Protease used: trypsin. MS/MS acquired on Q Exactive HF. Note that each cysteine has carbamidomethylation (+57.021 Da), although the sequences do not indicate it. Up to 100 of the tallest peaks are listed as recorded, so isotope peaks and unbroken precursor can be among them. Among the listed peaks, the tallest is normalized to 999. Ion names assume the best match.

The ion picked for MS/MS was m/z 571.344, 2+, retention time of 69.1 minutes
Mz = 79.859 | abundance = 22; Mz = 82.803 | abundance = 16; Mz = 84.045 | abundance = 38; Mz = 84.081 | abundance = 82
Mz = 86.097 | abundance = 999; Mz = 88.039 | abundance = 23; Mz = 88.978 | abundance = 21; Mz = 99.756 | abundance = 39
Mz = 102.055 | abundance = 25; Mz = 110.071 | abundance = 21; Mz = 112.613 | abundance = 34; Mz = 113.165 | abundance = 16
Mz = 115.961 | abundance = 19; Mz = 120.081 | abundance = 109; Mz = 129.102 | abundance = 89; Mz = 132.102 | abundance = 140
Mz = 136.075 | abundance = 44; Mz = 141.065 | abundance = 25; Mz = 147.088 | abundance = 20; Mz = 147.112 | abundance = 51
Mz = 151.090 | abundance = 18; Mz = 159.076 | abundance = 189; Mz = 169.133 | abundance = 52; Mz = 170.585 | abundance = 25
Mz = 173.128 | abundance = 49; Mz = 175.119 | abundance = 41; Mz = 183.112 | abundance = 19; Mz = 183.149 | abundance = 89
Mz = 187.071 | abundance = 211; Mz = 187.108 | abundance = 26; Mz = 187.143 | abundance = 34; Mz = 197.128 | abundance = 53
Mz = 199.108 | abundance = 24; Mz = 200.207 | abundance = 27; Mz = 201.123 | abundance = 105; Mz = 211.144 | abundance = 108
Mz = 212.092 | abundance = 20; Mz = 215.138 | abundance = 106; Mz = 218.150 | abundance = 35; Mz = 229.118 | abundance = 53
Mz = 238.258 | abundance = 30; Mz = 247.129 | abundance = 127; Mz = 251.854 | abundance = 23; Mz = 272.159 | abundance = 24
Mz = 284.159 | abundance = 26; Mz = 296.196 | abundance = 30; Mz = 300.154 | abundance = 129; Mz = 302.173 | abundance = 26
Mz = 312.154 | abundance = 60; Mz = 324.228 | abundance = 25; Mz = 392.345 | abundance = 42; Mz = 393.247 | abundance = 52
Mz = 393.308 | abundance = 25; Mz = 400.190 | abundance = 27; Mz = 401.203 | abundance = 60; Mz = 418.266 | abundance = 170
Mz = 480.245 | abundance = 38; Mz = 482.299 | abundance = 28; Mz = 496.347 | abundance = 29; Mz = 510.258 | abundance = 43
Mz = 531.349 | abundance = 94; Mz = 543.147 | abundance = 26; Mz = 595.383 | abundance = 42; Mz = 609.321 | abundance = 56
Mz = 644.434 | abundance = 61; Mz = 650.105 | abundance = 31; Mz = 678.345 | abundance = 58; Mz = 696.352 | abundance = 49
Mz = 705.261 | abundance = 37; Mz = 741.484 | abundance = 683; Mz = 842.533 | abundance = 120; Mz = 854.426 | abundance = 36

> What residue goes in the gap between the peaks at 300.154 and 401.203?
Between the peaks lies a gap of 101.049, matching threonine (T), for which the residue mass is 101.048.

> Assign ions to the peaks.
* 86.097 = immonium L/I
* 741.484 = y7
* 187.071 = b2
* 159.076 = a2
* 418.266 = y4
* 300.154 = b3
* 842.533 = y8
* 211.144 = internal PL
* 215.138 = internal LT
* 201.123 = y2-NH3
* 531.349 = y5
* 183.149 = internal PL-CO
* 129.102 = y1-H2O
* 84.081 = immonium K-NH3
* 644.434 = y6
* 401.203 = b4
* 197.128 = internal LT-H2O
* 147.112 = y1
* 595.383 = internal PLISLA
* 480.245 = b5-H2O
* 218.150 = y2
* 187.143 = internal LT-CO
* 324.228 = internal PLI
* 272.159 = a3
* 199.108 = internal TP
* 88.039 = a1

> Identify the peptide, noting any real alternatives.
DALTPLISLAK
Match confidence: almost certain, 99%

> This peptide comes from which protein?
Cytochrome b-c1 complex subunit 10 (c4298_g1_i1, A0A146MGE6), residues 13 to 23.